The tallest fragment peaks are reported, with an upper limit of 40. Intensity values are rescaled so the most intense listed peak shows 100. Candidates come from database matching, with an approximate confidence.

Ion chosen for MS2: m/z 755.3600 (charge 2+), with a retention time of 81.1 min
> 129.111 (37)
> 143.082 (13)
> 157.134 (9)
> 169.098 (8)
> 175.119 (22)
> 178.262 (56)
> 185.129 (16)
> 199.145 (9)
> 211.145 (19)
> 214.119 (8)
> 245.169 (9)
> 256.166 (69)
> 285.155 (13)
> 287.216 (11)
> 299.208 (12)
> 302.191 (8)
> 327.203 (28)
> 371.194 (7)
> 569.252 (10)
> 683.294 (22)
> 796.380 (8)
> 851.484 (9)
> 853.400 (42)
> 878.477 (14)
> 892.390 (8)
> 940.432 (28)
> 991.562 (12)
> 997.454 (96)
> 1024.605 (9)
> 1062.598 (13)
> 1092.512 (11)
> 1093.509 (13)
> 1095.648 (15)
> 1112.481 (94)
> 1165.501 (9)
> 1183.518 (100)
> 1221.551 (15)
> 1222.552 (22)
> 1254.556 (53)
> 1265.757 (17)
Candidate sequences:
  AALAADGSGLNC(cam)AYR, secure, 99%
Theoretical neutral mass: 1508.7042 Da
Explained intensity: 67%
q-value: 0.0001
Source protein: Bifunctional uridylyltransferase/uridylyl-removing enzyme (glnD, Q2KD77)
Residues: 54-68
Neutral mass: 1508.705 Da
Order taken from the database: C12-Y14
Ions assigned:
> 129.111 (37) = n/a
> 143.082 (13) = b2+
> 157.134 (9) = AL-CO internal
> 169.098 (8) = n/a
> 175.119 (22) = y1+
> 178.262 (56) = n/a
> 185.129 (16) = AL internal
> 199.145 (9) = n/a
> 211.145 (19) = n/a
> 214.119 (8) = n/a
> 245.169 (9) = n/a
> 256.166 (69) = b3+
> 285.155 (13) = GLN internal
> 287.216 (11) = n/a
> 299.208 (12) = a4+
> 302.191 (8) = n/a
> 327.203 (28) = b4+
> 371.194 (7) = LAAD internal
> 569.252 (10) = y4+
> 683.294 (22) = y5+
> 796.380 (8) = y6+
> 851.484 (9) = n/a
> 853.400 (42) = y7+
> 878.477 (14) = n/a
> 892.390 (8) = n/a
> 940.432 (28) = y8+
> 991.562 (12) = n/a
> 997.454 (96) = y9+
> 1024.605 (9) = n/a
> 1062.598 (13) = n/a
> 1092.512 (11) = n/a
> 1093.509 (13) = n/a
> 1095.648 (15) = n/a
> 1112.481 (94) = y10+
> 1165.501 (9) = y11-H2O+
> 1183.518 (100) = y11+
> 1221.551 (15) = n/a
> 1222.552 (22) = n/a
> 1254.556 (53) = y12+
> 1265.757 (17) = n/a

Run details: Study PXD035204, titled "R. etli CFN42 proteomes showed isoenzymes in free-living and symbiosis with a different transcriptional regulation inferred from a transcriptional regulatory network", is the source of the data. The sample under study is from Rhizobium etli CFN 42. Digestion was done with trypsin. Acquisition details: instrument LTQ, fragmentation HCD.